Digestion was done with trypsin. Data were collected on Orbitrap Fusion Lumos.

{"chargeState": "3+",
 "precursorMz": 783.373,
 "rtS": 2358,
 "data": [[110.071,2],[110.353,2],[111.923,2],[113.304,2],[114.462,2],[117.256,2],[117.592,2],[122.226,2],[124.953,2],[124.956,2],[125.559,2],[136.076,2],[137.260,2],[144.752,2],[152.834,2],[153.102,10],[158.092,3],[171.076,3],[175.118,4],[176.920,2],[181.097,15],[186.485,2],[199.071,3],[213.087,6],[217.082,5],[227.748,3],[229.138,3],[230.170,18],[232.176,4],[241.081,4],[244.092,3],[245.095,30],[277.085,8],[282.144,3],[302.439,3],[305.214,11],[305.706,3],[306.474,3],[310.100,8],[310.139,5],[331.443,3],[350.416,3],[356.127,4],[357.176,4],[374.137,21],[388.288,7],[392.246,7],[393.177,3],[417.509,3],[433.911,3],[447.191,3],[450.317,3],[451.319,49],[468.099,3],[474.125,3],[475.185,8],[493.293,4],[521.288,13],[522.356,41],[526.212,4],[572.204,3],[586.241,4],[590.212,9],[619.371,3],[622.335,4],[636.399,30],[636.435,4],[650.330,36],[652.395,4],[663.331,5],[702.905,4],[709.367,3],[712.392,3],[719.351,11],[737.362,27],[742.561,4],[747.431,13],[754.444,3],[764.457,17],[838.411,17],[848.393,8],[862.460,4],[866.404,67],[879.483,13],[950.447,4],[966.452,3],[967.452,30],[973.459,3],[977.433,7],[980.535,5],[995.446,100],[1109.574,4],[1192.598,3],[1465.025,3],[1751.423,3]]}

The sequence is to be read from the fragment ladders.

The neutral mass calculated from the precursor m/z 783.373 and charge 3+ is 2347.097 Da.

y series, reading in from the C-terminus, initial value water plus a proton (19.018):
y1 451.319: +432.301 = K(+304.21)
y2 522.356: +71.037 = A
y3 636.399: +114.043 = N
y4 764.457: +128.058 = Q
y5 879.483: +115.026 = D
y6 980.535: +101.052 = T
y7 1109.574: +129.039 = E
Between the last y ion and the whole peptide (MH+): 1238.53 = residues not identified by this step

From the N-terminus, the b series, with one proton (1.007) as its origin:
b1 392.246: +391.239 = S with the terminal +304.21
b2 521.288: +129.042 = E
b3 650.330: +129.042 = E
b4 737.362: +87.032 = S
b5 866.404: +129.042 = E
b6 995.446: +129.042 = E

b 995.446 plus y 1109.574 differs from the neutral mass plus two protons by 244.09 = a gap, perhaps M(+15.99) + P

That gives [TMTpro]-SEESEE<244.09>ETDQNAK[TMTpro]; these steps do not settle the rest.

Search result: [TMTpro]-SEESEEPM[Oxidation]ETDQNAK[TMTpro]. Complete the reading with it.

244.09 = PM[Oxidation] (calculated 244.088)
Calculated mass 2347.098 Da; observed 2347.097 Da.

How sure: 0.99
Labelled peaks: {"int(ES-H2O)": 199.071, "int(ES)": 217.082, "int(DQ)": 244.092, "int(PM[Oxidation])": 245.095, "int(M[Oxidation]E)": 277.085, "intact tag": 305.214, "int(EPM[Oxidation]-H2O)": 356.127, "int(EPM[Oxidation])": 374.137, "b1": 392.246, "y1": 451.319, "int(PM[Oxidation]ET)": 475.185, "a2": 493.293, "b2": 521.288, "y2": 522.356, "int(PM[Oxidation]ETD)": 590.212, "y3-NH3": 619.371, "a3": 622.335, "y3": 636.399, "b3": 650.330, "a4": 709.367, "b4-H2O": 719.351, "b4": 737.362, "y4-NH3": 747.431, "y4": 764.457, "a5": 838.411, "b5-H2O": 848.393, "y5-NH3": 862.460, "b5": 866.404, "y5": 879.483, "a6": 967.452, "b6-H2O": 977.433, "y6": 980.535, "b6": 995.446, "y7": 1109.574}